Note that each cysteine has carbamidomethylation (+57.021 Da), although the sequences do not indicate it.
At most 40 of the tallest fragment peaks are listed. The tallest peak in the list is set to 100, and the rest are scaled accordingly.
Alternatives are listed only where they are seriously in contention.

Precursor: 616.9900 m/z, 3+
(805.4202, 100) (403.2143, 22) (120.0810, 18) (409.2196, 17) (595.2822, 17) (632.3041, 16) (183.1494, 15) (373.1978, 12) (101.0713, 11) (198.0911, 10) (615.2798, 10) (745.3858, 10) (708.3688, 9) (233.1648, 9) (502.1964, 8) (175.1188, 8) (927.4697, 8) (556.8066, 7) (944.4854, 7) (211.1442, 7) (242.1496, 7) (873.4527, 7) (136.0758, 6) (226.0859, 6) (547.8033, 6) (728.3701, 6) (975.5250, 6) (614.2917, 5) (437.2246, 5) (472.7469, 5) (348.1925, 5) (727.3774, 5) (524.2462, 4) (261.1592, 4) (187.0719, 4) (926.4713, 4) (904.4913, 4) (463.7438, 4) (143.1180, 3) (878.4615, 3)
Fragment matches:
175.1188 → y1
409.2196 → y3
524.2462 → y4
595.2822 → y5
708.3688 → y6
805.4202 → y7
403.2143 → y7(2+)
904.4913 → y8
975.5250 → y9
632.3041 → b6
745.3858 → b7
873.4527 → b8
944.4854 → b9
502.1964 → b5-NH3
614.2917 → b6-H2O
615.2798 → b6-NH3
727.3774 → b7-H2O
926.4713 → b9-H2O
101.0713 → a1
183.1494 → int. PL-CO
187.0719 → int. GE
211.1442 → int. PL
242.1496 → int. LQ
120.0810 → F immonium
927.4697 → b9-H2O iso1
Possible sequences:
1) QGFGELLQAVPLADSFR via the M+1 peak (fairly confident)
Modified residues: none
Chemical formula: C84H130N22O25
Matched intensity: 78%
Protein match: DNA repair nuclease/redox regulator APEX1 (APEX1, P27695)
Residues: 238-254
Observed mass: 1847.948 Da (M+1 peak)
Stretches of unproven order: Q1-L6, S15-F16

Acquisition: Sample organism: Homo sapiens. Experimental condition: material: prostate tissue, formalin-fixed paraffin-embedded; method: Super-SILAC spike-in standard, SAX fractionation, Q Exactive; extract: whole cell protein extract, FASP digest. Protease used: trypsin. The method of fragmentation was HCD.